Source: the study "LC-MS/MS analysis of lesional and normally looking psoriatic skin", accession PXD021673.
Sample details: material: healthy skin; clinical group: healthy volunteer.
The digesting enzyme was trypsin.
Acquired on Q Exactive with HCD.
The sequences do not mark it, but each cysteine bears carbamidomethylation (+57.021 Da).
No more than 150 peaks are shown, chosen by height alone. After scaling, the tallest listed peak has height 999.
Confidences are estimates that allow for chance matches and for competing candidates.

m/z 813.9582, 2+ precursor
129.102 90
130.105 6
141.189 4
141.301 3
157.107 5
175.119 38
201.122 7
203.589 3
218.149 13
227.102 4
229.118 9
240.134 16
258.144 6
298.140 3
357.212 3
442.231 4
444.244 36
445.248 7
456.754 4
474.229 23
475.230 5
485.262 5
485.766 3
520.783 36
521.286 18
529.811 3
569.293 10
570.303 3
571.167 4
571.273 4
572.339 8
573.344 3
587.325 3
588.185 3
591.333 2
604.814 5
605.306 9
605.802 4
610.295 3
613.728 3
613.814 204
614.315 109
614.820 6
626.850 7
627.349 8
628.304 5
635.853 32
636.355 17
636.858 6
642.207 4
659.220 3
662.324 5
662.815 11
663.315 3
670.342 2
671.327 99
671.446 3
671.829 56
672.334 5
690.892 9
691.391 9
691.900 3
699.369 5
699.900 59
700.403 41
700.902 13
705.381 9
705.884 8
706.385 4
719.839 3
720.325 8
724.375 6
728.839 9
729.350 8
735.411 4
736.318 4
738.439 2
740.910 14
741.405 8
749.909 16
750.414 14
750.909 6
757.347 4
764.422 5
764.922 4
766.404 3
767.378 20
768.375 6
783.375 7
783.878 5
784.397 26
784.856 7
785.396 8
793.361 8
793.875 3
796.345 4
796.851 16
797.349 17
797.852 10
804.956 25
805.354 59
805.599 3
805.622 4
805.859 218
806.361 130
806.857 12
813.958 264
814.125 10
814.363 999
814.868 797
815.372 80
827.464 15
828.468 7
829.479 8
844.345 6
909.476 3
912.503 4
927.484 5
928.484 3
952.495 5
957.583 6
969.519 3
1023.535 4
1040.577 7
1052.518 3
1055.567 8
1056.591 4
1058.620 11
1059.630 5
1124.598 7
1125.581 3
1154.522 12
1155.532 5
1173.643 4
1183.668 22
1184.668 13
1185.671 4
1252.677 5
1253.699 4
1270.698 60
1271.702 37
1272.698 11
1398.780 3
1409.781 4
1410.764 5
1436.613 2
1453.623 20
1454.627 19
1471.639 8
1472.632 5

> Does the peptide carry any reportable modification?
No reportable modification.

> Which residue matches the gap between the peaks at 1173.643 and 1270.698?
With a residue mass of 97.053, proline (P) matches the gap of 97.055.

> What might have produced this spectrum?
  VEKPDTKEKKPEAK (99%)

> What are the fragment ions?
129.10 y1-H2O, 130.11 y1-H2O iso1, 201.12 a2, 218.15 y2, 229.12 b2, 298.14 PEA internal, 357.21 b3, 442.23 KPDT internal, 444.24 y4, 445.25 y4 iso1, 529.81 y9 2+, 569.29 b5, 571.27 PDTKE internal, 572.34 y5, 573.34 y5 iso1, 587.33 y10 2+, 626.85 y11-H2O 2+, 627.35 y11-H2O 2+ iso1, 635.85 y11 2+, 636.36 y11 2+ iso1, 636.86 y11 2+ iso2, 670.34 b6, 690.89 y12-H2O 2+, 691.39 y12-H2O 2+ iso1, 699.37 PDTKEK internal, 699.90 y12 2+, 700.40 y12 2+ iso1, 700.90 y12 2+ iso2, 705.38 b12 2+, 705.88 b12 2+ iso1, 706.39 b12 2+ iso2, 740.91 b13 2+, 741.41 b13 2+ iso1, 764.42 y13 2+, 764.92 y13 2+ iso1, 804.96 p-H2O 2+, 813.96 p 2+, 829.48 y7, 909.48 b8-H2O, 927.48 b8, 928.48 b8 iso1, 957.58 y8, 1055.57 b9, 1058.62 y9, 1059.63 y9 iso1, 1173.64 y10, 1183.67 b10, 1184.67 b10 iso1, 1185.67 b10 iso2, 1252.68 y11-H2O, 1270.70 y11, 1271.70 y11 iso1, 1272.70 y11 iso2, 1398.78 y12